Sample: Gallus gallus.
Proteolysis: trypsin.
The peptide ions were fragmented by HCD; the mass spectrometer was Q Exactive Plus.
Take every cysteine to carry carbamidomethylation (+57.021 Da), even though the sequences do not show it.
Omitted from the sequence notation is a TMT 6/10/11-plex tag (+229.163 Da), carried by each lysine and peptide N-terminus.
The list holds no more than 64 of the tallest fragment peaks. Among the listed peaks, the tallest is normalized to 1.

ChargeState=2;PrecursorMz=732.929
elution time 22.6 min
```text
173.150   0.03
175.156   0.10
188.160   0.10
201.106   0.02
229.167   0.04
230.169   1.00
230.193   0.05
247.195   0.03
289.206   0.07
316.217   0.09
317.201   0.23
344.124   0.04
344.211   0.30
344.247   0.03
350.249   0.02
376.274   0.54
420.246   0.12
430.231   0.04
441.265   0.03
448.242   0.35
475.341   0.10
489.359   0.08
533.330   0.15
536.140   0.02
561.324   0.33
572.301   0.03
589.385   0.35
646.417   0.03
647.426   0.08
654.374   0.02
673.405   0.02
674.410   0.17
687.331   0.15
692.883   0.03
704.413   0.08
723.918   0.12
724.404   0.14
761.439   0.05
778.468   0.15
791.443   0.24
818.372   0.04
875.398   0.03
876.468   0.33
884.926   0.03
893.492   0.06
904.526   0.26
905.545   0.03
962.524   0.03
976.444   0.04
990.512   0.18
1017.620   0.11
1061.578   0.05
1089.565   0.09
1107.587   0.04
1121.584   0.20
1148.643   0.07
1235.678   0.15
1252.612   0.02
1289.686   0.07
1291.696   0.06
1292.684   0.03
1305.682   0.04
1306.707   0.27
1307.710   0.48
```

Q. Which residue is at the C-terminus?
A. It is lysine (K).

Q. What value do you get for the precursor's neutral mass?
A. 1463.843 Da = 2 × (m/z − 1.00728).

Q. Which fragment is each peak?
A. 230.169 -> intact tag, 289.206 -> a1, 317.201 -> b1, 376.274 -> y1, 420.246 -> a2, 430.231 -> b2-H2O, 448.242 -> b2, 475.341 -> y2, 533.330 -> a3, 561.324 -> b3, 589.385 -> y3, 646.417 -> a4, 674.410 -> b4, 704.413 -> y4, 723.918 -> precursor-H2O++, 724.404 -> precursor-NH3++, 761.439 -> b5, 791.443 -> y5, 876.468 -> b6, 904.526 -> y6, 990.512 -> b7, 1017.620 -> y7, 1061.578 -> a8, 1089.565 -> b8, 1148.643 -> y8

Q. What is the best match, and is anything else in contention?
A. SMILSDNVK
Posterior probability: 99%
Apparently also in the isolation window: NPMDMGTIK (2+), giving 441.265 -> b2, 489.359 -> y2, 572.301 -> b3, 647.426 -> y4, 687.331 -> b4, 778.468 -> y5, 818.372 -> b5, 875.398 -> b6, 893.492 -> y6, 976.444 -> b7, 1121.584 -> y8